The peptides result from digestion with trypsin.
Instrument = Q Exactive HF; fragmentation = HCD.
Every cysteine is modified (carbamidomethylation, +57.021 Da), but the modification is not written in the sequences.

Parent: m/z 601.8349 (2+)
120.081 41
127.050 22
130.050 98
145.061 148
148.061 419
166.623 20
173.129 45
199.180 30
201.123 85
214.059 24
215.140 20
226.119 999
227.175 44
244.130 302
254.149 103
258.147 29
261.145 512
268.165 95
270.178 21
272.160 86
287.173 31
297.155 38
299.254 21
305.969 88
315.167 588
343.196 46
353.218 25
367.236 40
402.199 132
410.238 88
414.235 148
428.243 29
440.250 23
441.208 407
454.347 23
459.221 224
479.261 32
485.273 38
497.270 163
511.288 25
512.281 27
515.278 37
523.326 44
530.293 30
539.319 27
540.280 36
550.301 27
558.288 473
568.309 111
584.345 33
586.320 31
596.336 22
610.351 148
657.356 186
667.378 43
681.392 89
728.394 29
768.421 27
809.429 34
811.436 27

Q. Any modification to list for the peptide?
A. Yes, namely carbamylation on the N-terminus.

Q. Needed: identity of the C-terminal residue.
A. Glutamate (E).

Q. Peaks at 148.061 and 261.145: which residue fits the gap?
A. A gap of 113.084 fits leucine or isoleucine (L/I), residue mass 113.084.

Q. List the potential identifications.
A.
#1 [Carbamyl]-TVASGVVATIIE 90%

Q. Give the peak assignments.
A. 226.119 b2-H2O, 315.167 b3, 261.145 y2, 558.288 b6, 148.061 y1, 441.208 b5-H2O, 244.130 b2, 459.221 b5, 657.356 b7, 145.061 b1, 402.199 b4, 254.149 VAT-H2O internal, 130.050 y1-H2O, 272.160 VAT internal, 343.196 SGVV internal, 227.175 II internal, 297.155 b3-H2O, 540.280 b6-H2O, 287.173 a3, 199.180 II-CO internal, 530.293 a6, 258.147 VAS internal, 728.394 b8, 811.436 b9-H2O, 215.140 TI internal

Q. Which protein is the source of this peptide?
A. Elongation factor Tu (tuf1, Q18CE4), residues 386 to 397.

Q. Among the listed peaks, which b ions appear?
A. b1, b2, b3, b4, b5, b6, b7 and b8.

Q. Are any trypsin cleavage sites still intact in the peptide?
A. The peptide contains none.